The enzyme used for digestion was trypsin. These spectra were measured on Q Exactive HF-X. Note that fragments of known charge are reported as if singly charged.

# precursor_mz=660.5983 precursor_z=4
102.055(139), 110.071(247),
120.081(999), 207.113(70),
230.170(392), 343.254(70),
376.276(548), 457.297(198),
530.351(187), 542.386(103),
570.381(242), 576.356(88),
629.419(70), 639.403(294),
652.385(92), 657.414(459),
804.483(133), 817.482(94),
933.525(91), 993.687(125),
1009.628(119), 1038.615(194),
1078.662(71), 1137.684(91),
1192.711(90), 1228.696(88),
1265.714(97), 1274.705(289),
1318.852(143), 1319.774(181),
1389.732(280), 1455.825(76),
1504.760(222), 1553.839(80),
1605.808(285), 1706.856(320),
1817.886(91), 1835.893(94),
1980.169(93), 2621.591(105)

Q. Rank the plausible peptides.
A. [TMT6plex]-IGGLSFETTDDSLREHFEK[TMT6plex] (confidence 99%)

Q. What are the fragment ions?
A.
m/z 376.276: y1+
m/z 652.385: y3+
m/z 1274.705: y8+
m/z 1389.732: y9+
m/z 1504.760: y10+
m/z 1605.808: y11+
m/z 1706.856: y12+
m/z 1835.893: y13+
m/z 343.254: b1+
m/z 457.297: b3+
m/z 570.381: b4+
m/z 657.414: b5+
m/z 804.483: b6+
m/z 933.525: b7+
m/z 1817.886: y13-H2O+
m/z 639.403: b5-H2O+
m/z 542.386: a4+
m/z 629.419: a5+
m/z 102.055: immonium E
m/z 110.071: immonium H
m/z 120.081: immonium F
m/z 230.170: whole tag

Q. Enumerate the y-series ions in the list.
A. y1, y3, y8, y9, y10, y11, y12 and y13.

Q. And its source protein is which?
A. Heterogeneous nuclear ribonucleoprotein A3 (HNRNPA3, P51991), residues 39 to 57.

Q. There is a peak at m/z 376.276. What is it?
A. That's y1+ at m/z 376.276, in other words the last residue (K), charge 1+.

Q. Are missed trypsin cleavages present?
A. The missed-cleavage count is 1, with no cut after R14.